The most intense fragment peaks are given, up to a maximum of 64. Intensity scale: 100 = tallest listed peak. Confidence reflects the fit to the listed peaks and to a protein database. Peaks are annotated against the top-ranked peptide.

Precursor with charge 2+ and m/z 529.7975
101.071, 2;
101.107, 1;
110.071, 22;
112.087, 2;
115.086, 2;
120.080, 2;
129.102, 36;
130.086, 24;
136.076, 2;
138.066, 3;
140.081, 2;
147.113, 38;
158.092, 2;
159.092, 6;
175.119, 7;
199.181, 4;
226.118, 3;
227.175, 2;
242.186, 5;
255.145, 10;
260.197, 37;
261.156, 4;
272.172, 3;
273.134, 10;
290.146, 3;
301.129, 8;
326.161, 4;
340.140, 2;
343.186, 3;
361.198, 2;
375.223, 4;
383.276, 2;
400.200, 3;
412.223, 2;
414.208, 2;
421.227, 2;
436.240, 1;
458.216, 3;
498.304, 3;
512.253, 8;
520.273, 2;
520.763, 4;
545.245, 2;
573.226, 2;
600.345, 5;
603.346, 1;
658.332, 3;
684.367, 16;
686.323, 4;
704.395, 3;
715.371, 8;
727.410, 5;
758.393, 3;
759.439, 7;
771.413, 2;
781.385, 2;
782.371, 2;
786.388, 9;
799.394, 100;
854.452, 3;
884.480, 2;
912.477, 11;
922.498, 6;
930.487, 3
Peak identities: y1 +K 147.113, y2 +L 260.197, y3 +D 375.223, b2 +LL 227.175, b3 +R 383.276, b4 +D 498.304, b6 +AD 684.367, b7 +D 799.394, b7++ 400.200, b8 +L 912.477, y1-H2O 129.102, y1-NH3 130.086, y2-H2O 242.186, b7-H2O 781.385, b7-NH3 782.371, a2 199.181, a8 884.480, immonium K 101.107, immonium R-NH3 112.087
Interpretation: LLRDADDLK - firm
Precursor error: +3.5 ppm
Matched intensity: 61%
Bond coverage: 6 of 8
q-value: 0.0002
Measured neutral mass: 1057.580 Da
Residues whose order the peaks leave open: A5-D6

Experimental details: The protein sample was treated with trypsin for digestion. Tandem mass spectra were obtained on Q Exactive HF-X.